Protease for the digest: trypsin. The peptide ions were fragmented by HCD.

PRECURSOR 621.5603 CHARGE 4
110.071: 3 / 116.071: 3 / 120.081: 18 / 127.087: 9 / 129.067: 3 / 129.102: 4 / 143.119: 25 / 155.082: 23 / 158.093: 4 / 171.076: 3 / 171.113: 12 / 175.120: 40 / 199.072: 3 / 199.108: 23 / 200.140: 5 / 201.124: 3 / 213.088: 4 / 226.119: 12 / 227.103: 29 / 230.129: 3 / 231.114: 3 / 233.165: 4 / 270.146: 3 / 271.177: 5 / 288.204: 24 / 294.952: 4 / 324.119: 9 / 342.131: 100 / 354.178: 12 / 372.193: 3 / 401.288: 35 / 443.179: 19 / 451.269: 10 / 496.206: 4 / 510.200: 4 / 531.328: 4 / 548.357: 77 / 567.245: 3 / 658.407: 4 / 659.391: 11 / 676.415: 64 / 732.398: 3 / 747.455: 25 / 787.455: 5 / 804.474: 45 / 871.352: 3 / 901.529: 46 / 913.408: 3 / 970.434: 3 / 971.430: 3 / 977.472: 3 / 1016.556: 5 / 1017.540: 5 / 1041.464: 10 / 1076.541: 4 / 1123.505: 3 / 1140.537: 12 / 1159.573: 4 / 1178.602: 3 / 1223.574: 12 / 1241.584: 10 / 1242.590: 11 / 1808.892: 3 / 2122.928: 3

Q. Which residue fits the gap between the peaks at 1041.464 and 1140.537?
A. The difference is 99.073, which corresponds to valine (V), residue mass 99.068.

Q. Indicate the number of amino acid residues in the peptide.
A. Number of residues: 22.

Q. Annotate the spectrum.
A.
| m/z | ion |
|---|---|
| 342.131 | PED internal |
| 548.357 | y4 |
| 676.415 | y5 |
| 901.529 | y8 |
| 804.474 | y7 |
| 175.120 | y1 |
| 401.288 | y3 |
| 227.103 | PE internal |
| 747.455 | y6 |
| 143.119 | a2 |
| 288.204 | y2 |
| 199.108 | TP internal |
| 155.082 | PG internal |
| 443.179 | TPED internal |
| 120.081 | imm. F |
| 171.113 | b2 |
| 1223.574 | b11-H2O |
| 1140.537 | b10 |
| 226.119 | PGA internal |
| 354.178 | PGAQ internal |
| 659.391 | y5-NH3 |
| 1242.590 | b11 13C |
| 1241.584 | b11 |
| 451.269 | y8++ |
| 1041.464 | b9 |
| 324.119 | PED-H2O internal |
| 127.087 | PG-CO internal |
| 787.455 | y7-NH3 |
| 271.177 | y2-NH3 |
| 1016.556 | y9 |
| 213.088 | DP internal |
| 158.093 | y1-NH3 |
| 1076.541 | b10-CH4SO |
| 496.206 | PEDPG internal |
| 531.328 | y4-NH3 |
| 1123.505 | b10-NH3 |
| 913.408 | b8 |
| 977.472 | b9-CH4SO |
| 567.245 | PEDPGA internal |
| 201.124 | VT internal |
| 129.067 | GA internal |
| 110.071 | imm. H |

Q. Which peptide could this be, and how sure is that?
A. GLTM[Oxidation]LDHEQVTPEDPGAQFLIR
Match probability: 99%

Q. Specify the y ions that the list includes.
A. y1, y2, y3, y4, y5, y6, y7, y8 and y9.

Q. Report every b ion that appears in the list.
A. b2, b8, b9, b10 and b11.

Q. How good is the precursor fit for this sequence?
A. Error -1.7 ppm vs. calculated m/z 621.5613.